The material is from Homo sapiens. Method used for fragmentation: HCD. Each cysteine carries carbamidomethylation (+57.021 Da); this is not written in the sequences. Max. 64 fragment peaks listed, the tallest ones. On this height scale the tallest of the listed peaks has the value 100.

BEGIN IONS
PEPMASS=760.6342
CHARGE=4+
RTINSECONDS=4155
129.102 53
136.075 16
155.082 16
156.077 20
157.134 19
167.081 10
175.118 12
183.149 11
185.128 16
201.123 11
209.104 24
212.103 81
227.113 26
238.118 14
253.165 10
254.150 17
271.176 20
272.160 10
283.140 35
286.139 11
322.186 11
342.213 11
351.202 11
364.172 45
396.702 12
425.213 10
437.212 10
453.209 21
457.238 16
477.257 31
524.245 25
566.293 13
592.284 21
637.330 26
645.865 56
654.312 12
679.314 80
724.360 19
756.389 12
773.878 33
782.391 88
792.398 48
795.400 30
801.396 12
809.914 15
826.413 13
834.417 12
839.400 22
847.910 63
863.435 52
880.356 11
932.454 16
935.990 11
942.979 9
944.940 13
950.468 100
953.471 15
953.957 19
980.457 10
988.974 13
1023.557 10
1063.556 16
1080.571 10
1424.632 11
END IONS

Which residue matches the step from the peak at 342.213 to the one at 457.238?
Gap of 115.025 observed, consistent with residue mass 115.027 for aspartate (D).

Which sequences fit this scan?
(carb)-KVADALTNAVAHVDDMPNALSALSDLHAH
Match probability: 99%

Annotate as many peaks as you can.
  156.077 y1
  227.113 y2
  364.172 y3
  477.257 y4
  592.284 y5
  679.314 y6
  792.398 y7
  396.702 y7 2+
  863.435 y8
  950.468 y9
  1063.556 y10
  271.176 b2
  342.213 b3
  457.238 b4
  782.391 b15 2+
  847.910 b16 2+
  988.974 b19 2+
  209.104 y2-H2O
  932.454 y9-H2O
  253.165 b2-H2O
  254.150 b2-NH3
  1080.571 b11-NH3
  773.878 b15-NH3 2+
  839.400 b16-NH3 2+
  944.940 b18-NH3 2+
  980.457 b19-NH3 2+
  157.134 int. AL-CO
  185.128 int. AL
  201.123 int. LS
  212.103 int. PN
  272.160 int. ALS
  283.140 int. PNA
  286.139 int. VAD
  322.186 int. LHA
  437.212 int. DLHA
  453.209 int. SDLH

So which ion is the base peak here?
For m/z 950.468, the assignment is y9: the last 9 residues (SALSDLHAH), charge 1+.

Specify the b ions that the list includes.
b2, b3, b4, b15, b16 and b19.

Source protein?
Hemoglobin subunit alpha (HBA1, P69905), residues 62 to 90.